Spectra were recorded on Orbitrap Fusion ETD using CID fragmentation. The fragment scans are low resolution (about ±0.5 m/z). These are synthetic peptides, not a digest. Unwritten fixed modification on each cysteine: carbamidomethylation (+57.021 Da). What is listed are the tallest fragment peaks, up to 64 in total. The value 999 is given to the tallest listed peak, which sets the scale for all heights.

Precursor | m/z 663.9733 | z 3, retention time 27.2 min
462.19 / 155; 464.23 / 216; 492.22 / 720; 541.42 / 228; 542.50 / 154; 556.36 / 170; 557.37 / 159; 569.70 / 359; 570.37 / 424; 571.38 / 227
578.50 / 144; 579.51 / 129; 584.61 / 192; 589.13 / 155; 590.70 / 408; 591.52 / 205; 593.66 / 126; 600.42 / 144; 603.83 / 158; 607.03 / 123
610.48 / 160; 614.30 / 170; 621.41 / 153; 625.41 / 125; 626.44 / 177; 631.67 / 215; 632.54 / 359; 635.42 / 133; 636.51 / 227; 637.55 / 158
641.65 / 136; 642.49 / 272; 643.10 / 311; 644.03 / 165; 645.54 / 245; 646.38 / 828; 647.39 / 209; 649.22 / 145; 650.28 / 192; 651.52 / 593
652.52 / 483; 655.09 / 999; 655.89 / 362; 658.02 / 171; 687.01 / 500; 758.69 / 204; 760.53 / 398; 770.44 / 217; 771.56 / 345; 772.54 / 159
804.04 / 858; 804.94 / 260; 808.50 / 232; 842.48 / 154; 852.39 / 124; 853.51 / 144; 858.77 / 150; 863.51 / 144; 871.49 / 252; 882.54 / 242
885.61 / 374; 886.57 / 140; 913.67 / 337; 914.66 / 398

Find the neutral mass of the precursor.
First m/z − 1.00728, then × 3: 1988.898 Da.

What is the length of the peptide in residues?
Number of residues: 18.

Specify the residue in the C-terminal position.
Residue: lysine (K).

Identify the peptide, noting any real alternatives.
YGYSM[Oxidation]AYGPAQHAISTEK (99%)

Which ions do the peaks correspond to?
y4+ at 464.23, y10++ at 541.42, y11++ +G at 569.70, y12++ +Y at 651.52, y13++ +A at 687.01, y14++ +M[Oxidation] at 760.53, y15++ +S at 804.04, y16++ +Y at 885.61, b7+ at 852.39

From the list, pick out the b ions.
b7.

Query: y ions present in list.
y4, y10, y11, y12, y13, y14, y15 and y16.

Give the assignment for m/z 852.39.
m/z 852.39 represents b7+, namely the first 7 residues (YGYSMAY), charge 1+.